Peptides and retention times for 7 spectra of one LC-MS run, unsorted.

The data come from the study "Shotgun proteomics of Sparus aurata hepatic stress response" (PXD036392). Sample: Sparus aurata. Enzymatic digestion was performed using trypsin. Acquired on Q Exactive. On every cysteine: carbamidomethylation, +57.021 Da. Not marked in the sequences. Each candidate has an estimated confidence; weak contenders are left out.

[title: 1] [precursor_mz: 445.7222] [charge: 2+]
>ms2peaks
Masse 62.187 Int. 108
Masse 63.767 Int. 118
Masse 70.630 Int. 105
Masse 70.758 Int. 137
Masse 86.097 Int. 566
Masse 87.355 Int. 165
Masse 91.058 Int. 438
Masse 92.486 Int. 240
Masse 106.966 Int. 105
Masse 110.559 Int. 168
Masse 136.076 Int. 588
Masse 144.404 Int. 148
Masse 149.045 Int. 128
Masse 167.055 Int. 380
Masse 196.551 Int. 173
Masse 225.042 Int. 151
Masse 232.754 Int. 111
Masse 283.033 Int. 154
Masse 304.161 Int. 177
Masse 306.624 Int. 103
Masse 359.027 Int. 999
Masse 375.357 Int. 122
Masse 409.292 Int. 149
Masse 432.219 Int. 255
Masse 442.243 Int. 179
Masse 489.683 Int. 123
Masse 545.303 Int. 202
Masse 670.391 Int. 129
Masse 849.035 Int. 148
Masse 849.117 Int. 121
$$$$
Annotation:
| m/z | ion |
|---|---|
| 86.097 | imm L/I |
| 136.076 | imm Y |
| 304.161 | y2 |
| 432.219 | y3 |
| 545.303 | y4 |
Plausible peptides: {"(pyro)-QAYLQER": "95%"}
RT: 51.6 min

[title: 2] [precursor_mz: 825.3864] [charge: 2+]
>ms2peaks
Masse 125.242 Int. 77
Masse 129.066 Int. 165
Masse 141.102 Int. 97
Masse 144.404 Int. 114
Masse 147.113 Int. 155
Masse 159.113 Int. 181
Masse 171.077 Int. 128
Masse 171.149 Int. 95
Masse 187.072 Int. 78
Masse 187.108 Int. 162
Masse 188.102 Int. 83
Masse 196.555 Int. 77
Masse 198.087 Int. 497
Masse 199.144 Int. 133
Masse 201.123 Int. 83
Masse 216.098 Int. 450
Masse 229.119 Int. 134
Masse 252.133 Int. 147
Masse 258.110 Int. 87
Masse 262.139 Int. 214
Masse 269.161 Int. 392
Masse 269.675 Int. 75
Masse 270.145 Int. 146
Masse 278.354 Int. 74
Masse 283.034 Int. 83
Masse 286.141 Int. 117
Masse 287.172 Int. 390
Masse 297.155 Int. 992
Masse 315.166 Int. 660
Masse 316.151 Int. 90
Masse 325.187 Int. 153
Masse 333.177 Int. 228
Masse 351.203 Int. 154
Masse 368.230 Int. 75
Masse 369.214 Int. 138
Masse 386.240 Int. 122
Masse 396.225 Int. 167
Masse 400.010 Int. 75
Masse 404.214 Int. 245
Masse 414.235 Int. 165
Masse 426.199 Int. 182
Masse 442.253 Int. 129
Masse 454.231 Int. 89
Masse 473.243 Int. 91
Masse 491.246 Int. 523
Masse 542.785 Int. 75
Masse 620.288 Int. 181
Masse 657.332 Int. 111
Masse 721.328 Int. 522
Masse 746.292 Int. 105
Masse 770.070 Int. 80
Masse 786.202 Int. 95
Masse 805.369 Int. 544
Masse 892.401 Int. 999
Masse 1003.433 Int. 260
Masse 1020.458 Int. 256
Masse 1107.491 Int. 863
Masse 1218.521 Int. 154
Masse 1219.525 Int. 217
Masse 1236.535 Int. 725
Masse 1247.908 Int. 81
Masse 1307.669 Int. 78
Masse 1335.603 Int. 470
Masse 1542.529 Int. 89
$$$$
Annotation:
| m/z | ion |
|---|---|
| 129.066 | b2 |
| 147.113 | y1 |
| 159.113 | int. SV-CO |
| 171.149 | int. VV-CO |
| 187.072 | int. AD |
| 187.108 | int. SV |
| 188.102 | a3 |
| 198.087 | b3-H2O |
| 199.144 | int. VV |
| 201.123 | int. VE-CO |
| 216.098 | b3 |
| 229.119 | int. VE |
| 258.110 | int. QE |
| 262.139 | y2 |
| 287.172 | a4 |
| 297.155 | b4-H2O |
| 315.166 | b4 |
| 316.151 | y3-NH3 |
| 333.177 | y3 |
| 386.240 | a5 |
| 396.225 | b5-H2O |
| 404.214 | y4 |
| 414.235 | b5 |
| 491.246 | y5 |
| 620.288 | y6 |
| 805.369 | y8 |
| 892.401 | y9 |
| 1003.433 | y10-NH3 |
| 1020.458 | y10 |
| 1107.491 | y11 |
| 1218.521 | y12-H2O |
| 1219.525 | y12-H2O M+1 |
| 1236.535 | y12 |
| 1335.603 | y13 |
Plausible peptides: {"GASVVESQSGQESAADK": "99%"}
RT: 21.0 min

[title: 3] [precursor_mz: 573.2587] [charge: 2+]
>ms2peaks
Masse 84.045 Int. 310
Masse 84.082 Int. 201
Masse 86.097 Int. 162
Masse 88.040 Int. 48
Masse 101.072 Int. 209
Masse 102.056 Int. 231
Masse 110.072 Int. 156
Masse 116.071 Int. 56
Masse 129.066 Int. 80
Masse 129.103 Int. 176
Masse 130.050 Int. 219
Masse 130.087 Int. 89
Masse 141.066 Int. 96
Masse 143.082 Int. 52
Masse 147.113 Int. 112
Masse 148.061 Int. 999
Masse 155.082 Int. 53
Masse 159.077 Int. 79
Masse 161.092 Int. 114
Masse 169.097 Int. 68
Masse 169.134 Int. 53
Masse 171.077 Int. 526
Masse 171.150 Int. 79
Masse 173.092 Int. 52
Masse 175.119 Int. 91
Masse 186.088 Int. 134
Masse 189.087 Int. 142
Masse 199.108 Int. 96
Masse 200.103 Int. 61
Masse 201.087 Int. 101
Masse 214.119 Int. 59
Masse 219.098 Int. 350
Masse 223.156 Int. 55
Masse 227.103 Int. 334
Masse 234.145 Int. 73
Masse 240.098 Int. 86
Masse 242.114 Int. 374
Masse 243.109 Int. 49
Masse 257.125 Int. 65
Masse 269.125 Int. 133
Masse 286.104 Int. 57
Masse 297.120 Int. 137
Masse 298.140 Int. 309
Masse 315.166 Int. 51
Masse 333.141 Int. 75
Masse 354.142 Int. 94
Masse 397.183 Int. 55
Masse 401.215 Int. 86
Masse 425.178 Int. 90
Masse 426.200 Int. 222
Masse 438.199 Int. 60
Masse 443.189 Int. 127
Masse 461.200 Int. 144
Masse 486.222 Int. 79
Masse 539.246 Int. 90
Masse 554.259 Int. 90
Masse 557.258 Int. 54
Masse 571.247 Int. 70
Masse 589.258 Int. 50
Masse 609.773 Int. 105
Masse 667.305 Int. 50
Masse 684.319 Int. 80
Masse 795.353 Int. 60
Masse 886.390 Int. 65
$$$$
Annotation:
| m/z | ion |
|---|---|
| 84.045 | imm E-H2O |
| 101.072 | imm Q |
| 102.056 | imm E |
| 129.066 | int. GA |
| 130.050 | y1-H2O |
| 141.066 | int. SA-H2O |
| 148.061 | y1 |
| 159.077 | int. SA |
| 161.092 | a2 |
| 169.097 | int. AP |
| 171.077 | b2-H2O |
| 186.088 | int. QG |
| 189.087 | b2 |
| 199.108 | int. PE-CO |
| 200.103 | int. AQ |
| 201.087 | y2-H2O |
| 219.098 | y2 |
| 227.103 | int. PE |
| 242.114 | b3-H2O |
| 243.109 | int. QGG |
| 257.125 | int. QQ |
| 298.140 | int. APE |
| 333.141 | y4 |
| 426.200 | int. PEAQ |
| 443.189 | y5-H2O |
| 461.200 | y5 |
| 486.222 | b5 |
| 539.246 | b6-H2O |
| 554.259 | int. PEAQQ |
| 557.258 | b6 |
| 571.247 | y6-H2O |
| 589.258 | y6 |
| 667.305 | b7-H2O |
| 886.390 | y9 |
Plausible peptides: {"TSAPEAQQGGAE": "99%"}
RT: 20.6 min

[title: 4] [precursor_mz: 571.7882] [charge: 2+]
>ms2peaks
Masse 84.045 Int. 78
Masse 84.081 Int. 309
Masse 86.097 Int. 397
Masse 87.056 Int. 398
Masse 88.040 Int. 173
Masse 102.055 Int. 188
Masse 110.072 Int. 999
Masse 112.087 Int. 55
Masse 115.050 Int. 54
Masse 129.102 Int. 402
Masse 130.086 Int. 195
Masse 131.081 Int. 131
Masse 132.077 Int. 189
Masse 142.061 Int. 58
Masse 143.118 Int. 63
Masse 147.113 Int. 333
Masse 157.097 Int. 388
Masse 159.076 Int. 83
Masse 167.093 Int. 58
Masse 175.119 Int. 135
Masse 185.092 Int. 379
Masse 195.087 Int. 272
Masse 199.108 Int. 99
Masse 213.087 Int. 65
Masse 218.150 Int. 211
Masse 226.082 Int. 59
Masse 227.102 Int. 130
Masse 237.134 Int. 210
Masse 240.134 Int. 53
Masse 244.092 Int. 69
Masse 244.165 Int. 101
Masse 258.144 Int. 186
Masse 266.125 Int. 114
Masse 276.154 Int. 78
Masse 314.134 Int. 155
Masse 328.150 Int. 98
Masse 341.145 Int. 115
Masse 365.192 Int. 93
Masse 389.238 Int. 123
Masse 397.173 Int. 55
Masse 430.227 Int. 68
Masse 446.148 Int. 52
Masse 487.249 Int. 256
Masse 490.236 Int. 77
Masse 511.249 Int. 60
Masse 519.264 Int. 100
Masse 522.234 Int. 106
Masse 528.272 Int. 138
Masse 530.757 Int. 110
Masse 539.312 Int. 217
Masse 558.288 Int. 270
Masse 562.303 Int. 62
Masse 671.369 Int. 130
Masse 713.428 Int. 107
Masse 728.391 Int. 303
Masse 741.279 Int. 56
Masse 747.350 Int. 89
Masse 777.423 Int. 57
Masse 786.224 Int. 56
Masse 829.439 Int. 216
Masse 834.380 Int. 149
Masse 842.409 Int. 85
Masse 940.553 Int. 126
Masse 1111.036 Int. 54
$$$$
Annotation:
| m/z | ion |
|---|---|
| 84.045 | imm E-H2O |
| 84.081 | imm K-NH3 |
| 86.097 | imm L/I |
| 88.040 | imm D |
| 102.055 | imm E |
| 129.102 | y1-H2O |
| 130.086 | y1-NH3 |
| 147.113 | y1 |
| 157.097 | a2 |
| 185.092 | b2 |
| 218.150 | y2 |
| 314.134 | b3 |
| 328.150 | int. PET |
| 341.145 | int. AGPD |
| 397.173 | b4-H2O |
| 430.227 | y4 |
| 487.249 | y5 |
| 519.264 | y11-H2O 2+ |
| 528.272 | y11 2+ |
| 558.288 | y6 |
| 671.369 | y7 |
| 728.391 | y8 |
| 829.439 | y9 |
Plausible peptides: {"SPETGIAGPDAK": "99%"}
RT: 25.2 min

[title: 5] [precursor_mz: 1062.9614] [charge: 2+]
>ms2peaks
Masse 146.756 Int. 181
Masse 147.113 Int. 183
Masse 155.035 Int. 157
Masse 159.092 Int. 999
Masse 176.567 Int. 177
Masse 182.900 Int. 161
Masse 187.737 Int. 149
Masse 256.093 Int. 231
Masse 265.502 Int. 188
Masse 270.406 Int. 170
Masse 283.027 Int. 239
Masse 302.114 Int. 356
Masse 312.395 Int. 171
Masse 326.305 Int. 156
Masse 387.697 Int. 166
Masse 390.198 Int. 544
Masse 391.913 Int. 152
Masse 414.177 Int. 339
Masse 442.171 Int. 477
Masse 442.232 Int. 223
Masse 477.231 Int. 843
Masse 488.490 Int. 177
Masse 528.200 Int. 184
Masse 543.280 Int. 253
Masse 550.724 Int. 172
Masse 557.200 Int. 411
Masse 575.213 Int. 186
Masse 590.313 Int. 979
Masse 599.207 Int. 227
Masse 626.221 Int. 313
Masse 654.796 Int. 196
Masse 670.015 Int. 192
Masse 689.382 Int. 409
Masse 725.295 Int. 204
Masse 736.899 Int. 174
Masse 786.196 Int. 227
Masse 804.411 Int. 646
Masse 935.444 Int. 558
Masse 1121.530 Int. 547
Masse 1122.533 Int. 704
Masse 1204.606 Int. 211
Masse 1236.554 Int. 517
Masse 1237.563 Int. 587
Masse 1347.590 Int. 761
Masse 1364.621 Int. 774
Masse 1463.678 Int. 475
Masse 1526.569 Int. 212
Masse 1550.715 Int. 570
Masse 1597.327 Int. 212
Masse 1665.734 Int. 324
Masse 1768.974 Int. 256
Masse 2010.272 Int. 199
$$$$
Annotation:
| m/z | ion |
|---|---|
| 147.113 | y1 |
| 159.092 | imm W |
| 256.093 | b3-H2O |
| 302.114 | int. WD |
| 390.198 | y4 |
| 442.171 | b4-H2O |
| 477.231 | y5 |
| 557.200 | b5-H2O |
| 575.213 | b5 |
| 590.313 | y6 |
| 689.382 | y7 |
| 804.411 | y8 |
| 935.444 | y9 |
| 1121.530 | y10 |
| 1122.533 | y10 M+1 |
| 1236.554 | y11 |
| 1237.563 | y11 M+1 |
| 1347.590 | y12-NH3 |
| 1364.621 | y12 |
| 1463.678 | y13 |
| 1550.715 | y14 |
| 1665.734 | y15 |
Plausible peptides: {"EGSWDSVQDWMDVLSGGEK": "99%"}
RT: 147.8 min

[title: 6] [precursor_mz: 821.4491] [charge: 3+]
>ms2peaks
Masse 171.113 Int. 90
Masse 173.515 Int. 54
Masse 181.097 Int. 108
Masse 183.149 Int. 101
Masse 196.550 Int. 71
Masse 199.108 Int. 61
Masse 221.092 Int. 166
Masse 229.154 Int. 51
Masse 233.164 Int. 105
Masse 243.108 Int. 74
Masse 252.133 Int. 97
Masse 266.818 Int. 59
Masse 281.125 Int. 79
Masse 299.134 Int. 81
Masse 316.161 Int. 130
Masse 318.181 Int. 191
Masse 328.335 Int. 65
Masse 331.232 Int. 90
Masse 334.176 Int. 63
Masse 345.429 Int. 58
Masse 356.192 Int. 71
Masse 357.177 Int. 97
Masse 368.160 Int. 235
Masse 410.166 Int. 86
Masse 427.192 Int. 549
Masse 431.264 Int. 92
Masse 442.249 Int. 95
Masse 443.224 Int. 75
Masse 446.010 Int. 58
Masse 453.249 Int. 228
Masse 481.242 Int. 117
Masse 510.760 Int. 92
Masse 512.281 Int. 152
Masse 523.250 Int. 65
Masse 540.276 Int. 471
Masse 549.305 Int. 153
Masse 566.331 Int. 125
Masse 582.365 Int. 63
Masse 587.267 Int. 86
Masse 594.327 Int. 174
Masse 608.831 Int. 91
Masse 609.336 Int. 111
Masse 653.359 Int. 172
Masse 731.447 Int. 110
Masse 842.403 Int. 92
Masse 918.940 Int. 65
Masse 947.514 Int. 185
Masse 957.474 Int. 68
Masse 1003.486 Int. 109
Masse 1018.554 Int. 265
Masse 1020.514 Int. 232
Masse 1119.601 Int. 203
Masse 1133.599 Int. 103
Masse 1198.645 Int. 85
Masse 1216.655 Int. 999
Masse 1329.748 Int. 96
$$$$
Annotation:
| m/z | ion |
|---|---|
| 171.113 | int. PT-CO |
| 181.097 | int. PT-H2O |
| 199.108 | int. PT |
| 221.092 | b2 |
| 243.108 | int. NQ |
| 281.125 | int. PSN-H2O |
| 299.134 | int. PSN |
| 318.181 | int. GFI |
| 331.232 | y3 |
| 356.192 | int. NQI |
| 357.177 | int. PTAS |
| 368.160 | b3 |
| 427.192 | int. PSNQ |
| 431.264 | int. GFIL |
| 443.224 | int. SNQI |
| 453.249 | a4 |
| 481.242 | b4 |
| 540.276 | int. PSNQI |
| 566.331 | a5 |
| 587.267 | int. PTASET |
| 594.327 | b5 |
| 608.831 | y11 2+ |
| 609.336 | y11 2+ M+1 |
| 653.359 | int. PSNQII |
| 731.447 | y6 |
| 947.514 | y8 |
| 1003.486 | b9-NH3 |
| 1018.554 | y9 |
| 1020.514 | b9 |
| 1119.601 | y10 |
| 1133.599 | b10 |
| 1198.645 | y11-H2O |
| 1216.655 | y11 |
| 1329.748 | y12 |
Plausible peptides: {"YGFILPSNQIIPTASETWLALK": "99%"}
RT: 146.5 min

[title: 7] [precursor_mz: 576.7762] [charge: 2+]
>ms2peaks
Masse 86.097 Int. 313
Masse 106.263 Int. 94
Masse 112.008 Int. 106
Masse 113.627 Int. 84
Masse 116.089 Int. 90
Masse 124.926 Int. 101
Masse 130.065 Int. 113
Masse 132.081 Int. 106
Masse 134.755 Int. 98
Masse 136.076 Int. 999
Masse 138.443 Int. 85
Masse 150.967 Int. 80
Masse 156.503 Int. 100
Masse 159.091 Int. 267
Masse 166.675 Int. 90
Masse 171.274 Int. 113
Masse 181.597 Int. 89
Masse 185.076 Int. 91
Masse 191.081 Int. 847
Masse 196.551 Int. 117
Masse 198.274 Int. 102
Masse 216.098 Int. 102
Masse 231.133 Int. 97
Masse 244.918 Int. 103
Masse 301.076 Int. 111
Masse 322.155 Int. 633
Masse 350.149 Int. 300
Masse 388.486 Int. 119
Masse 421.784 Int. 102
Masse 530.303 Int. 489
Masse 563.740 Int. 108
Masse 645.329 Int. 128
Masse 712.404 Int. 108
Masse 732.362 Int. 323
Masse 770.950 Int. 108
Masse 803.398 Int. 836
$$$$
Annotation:
| m/z | ion |
|---|---|
| 86.097 | imm L/I |
| 136.076 | imm Y |
| 159.091 | imm W |
| 322.155 | a2 |
| 350.149 | b2 |
| 530.303 | y4 |
| 645.329 | y5 |
| 732.362 | y6 |
| 803.398 | y7 |
Plausible peptides: {"YWASDLQNR": "99%"}
RT: 53.2 min